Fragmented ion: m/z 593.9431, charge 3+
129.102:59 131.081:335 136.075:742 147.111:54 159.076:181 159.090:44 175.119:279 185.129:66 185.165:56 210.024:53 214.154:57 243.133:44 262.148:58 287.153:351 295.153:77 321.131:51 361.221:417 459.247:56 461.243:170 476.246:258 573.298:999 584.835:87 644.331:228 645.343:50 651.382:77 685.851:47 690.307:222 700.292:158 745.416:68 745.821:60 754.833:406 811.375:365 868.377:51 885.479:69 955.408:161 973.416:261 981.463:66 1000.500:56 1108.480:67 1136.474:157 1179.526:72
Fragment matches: 175.119 [y1+ +R] | 262.148 [y2+ +S] | 361.221 [y3+ +V] | 476.246 [y4+ +D] | 573.298 [y5+ +P] | 287.153 [y5++] | 644.331 [y6+ +A] | 981.463 [y9+ +SSY] | 754.833 [y13++] | 811.375 [y14++ +I] | 159.076 [b2+ +SA] | 700.292 [b6+] | 973.416 [b9+ +VSS] | 1136.474 [b10+ +Y] | 745.821 [y13-H2O++] | 868.377 [b8-H2O+] | 955.408 [b9-H2O+] | 131.081 [a2+] | 185.129 [internal-AI] | 136.075 [Y immonium]
Top candidate: SAIENYVSSYAPDVSR + a sodium ion in place of a proton (+21.982 Da) (site open)
ID confidence: 90%
From protein: ATP synthase subunit alpha (atpA, A0A9R0P570) | Organism: Amycolatopsis mediterranei | Precursor neutral mass: 1778.807 Da

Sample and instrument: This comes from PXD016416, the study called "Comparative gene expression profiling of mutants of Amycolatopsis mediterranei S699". Organism(s): Amycolatopsis mediterranei S699. Experimental condition: material: cells. Enzyme: trypsin. Measured on Q Exactive.